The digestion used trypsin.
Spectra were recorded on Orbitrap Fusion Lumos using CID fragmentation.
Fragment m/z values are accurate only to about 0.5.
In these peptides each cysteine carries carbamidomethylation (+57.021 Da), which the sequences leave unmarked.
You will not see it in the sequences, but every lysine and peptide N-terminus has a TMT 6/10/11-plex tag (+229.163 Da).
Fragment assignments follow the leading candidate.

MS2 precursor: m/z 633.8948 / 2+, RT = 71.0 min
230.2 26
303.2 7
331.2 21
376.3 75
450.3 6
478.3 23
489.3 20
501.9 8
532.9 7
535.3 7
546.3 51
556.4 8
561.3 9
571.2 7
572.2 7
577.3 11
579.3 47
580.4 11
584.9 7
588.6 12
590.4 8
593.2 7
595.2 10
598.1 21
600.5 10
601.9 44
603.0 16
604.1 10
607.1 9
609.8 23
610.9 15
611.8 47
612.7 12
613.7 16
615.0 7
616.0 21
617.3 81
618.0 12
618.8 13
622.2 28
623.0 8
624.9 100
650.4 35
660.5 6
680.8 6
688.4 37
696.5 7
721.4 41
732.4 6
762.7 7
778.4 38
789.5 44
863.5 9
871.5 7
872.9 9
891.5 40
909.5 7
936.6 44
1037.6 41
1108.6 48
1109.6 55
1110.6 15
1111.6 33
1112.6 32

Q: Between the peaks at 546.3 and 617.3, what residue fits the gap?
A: Observed difference: 71.0. Matching residue: alanine (A). Residue mass: 71.0.

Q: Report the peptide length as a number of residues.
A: It contains 8 residues.

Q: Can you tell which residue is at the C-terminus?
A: Lysine, symbol K.

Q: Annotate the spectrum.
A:
ion	m/z
a1	303.2
b1	331.2
y1	376.3
a2	450.3
b2	478.3
y2	489.3
y3	546.3
b3-H2O	561.3
b3	579.3
b3 13C	580.4
y4	617.3
precursor-H2O^2	624.9
b4	650.4
y5	688.4
b5	721.4
b6	778.4
y6	789.5
a7	863.5
b7	891.5
y7	936.6

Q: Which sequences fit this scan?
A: TFTAAGIK (confidence 99%)

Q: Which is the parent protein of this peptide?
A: Constitutive coactivator of peroxisome proliferator-activated receptor gamma (FAM120B, Q96EK7), residues 77 to 84.